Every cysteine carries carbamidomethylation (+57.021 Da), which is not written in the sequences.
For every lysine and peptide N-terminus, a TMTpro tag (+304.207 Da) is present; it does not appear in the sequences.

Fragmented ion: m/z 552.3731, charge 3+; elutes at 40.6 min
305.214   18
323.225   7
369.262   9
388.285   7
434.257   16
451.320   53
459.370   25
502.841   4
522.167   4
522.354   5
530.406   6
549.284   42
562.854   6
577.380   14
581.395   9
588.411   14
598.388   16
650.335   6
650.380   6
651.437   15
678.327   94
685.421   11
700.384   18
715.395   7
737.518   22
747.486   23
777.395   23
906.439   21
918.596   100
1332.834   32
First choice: KPGLVTK
Confidence in the match: 0.70
Ion assignments:
mz,ion
451.320,y1
651.437,y3
918.596,y6
737.518,b1
369.262,b1++
502.841,b4++
305.214,whole tag

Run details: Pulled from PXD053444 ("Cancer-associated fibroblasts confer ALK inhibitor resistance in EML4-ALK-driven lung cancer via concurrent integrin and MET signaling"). Derived from Homo sapiens. The study asks how cancer-associated fibroblasts make EML4-ALK-driven non-small cell lung cancer cells resistant to ALK kinase inhibitors. Cell-type-specific labelling with amino acid precursors (CTAP) was combined with TMTpro 16-plex expression proteomics to compare cancer cells in monoculture and in coculture with fibroblasts, treated with vehicle (DMSO) or an ALK inhibitor, with 4 replicates each. All runs here are high-pH fractions of one multiplexed pool. Conditions of this sample: run type: fraction series; extract: whole proteome (no phospho-enrichment); tmt channels: vehicle (DMSO) or ALK inhibitor (AL1), monoculture or coculture with fibroblasts, 4 replicates each; fraction: 05. Peptides were produced with trypsin as the protease. The peptides were measured on Q Exactive.